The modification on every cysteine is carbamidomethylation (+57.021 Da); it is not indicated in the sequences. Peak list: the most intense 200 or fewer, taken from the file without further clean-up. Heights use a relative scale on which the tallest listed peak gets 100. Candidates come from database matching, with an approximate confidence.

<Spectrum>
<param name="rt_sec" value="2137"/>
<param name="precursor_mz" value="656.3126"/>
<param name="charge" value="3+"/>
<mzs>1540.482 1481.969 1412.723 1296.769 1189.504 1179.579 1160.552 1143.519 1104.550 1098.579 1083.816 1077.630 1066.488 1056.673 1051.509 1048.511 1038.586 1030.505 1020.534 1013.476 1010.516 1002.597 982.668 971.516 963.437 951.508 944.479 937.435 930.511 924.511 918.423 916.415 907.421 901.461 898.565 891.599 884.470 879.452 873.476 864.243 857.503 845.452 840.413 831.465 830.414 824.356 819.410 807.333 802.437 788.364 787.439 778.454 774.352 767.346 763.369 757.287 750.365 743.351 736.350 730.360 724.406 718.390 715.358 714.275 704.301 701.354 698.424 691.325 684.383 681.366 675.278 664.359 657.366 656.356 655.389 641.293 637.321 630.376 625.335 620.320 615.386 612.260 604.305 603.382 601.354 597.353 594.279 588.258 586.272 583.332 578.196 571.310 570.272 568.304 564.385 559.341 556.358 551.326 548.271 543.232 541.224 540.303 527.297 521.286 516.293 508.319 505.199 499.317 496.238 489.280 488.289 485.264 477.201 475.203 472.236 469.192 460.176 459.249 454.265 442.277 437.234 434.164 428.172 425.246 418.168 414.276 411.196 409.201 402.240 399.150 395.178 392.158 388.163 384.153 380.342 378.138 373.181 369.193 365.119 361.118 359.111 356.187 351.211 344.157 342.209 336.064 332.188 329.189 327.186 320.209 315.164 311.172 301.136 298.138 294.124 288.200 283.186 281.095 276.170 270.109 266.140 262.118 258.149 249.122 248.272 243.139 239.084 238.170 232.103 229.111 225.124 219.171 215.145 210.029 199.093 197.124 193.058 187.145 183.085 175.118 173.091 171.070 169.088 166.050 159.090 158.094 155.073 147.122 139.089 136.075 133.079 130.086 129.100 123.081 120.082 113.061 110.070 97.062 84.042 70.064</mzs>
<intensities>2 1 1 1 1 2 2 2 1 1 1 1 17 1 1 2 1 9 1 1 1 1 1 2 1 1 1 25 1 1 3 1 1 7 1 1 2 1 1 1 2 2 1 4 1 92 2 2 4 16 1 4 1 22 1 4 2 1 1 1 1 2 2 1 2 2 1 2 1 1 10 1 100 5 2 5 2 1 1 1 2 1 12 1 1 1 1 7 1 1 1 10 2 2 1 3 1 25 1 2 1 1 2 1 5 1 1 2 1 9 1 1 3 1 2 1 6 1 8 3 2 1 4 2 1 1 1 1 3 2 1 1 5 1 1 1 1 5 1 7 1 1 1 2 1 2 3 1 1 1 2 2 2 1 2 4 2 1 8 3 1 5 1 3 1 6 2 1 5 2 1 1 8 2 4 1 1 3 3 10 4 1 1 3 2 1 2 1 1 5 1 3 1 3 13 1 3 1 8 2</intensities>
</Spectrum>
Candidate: AECVQSLLELGM[+31.9898]DSNLR [probable]
Molecular formula: C79H135N23O31S2 | Theoretical neutral mass: 1965.9136 Da | From protein: Ankyrin repeat domain-containing protein 55 (ANKRD55, Q3KP44) | Residues whose order the peaks leave open: A1-C3, V4-S6
Peaks accounted for: 824.356 y7; 937.435 y8; 767.346 y6; 1066.488 y9; 788.364 b7; 604.305 y5; 675.278 b6; 175.118 y1; 1030.505 b9; 489.280 y4; 901.461 b8; 361.118 b3; 388.163 internal CVQ; 173.091 a2; 288.200 y2; 402.240 y3; 1179.579 y10; 807.333 y7-NH3; 1013.476 b9-NH3; 158.094 y1-NH3

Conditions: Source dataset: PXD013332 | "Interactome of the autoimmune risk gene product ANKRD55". Taxon: Homo sapiens. Sample conditions: strain: HEK293; material: cells; genotype: overexpression of FLAG-ANKRD55 isoform 001; extract: total protein extract, FLAG immunoprecipitate; method: nanoLC-MS/MS, LTQ Orbitrap XL, DDA CID. Protease used: trypsin. Fragment ions were generated by CID.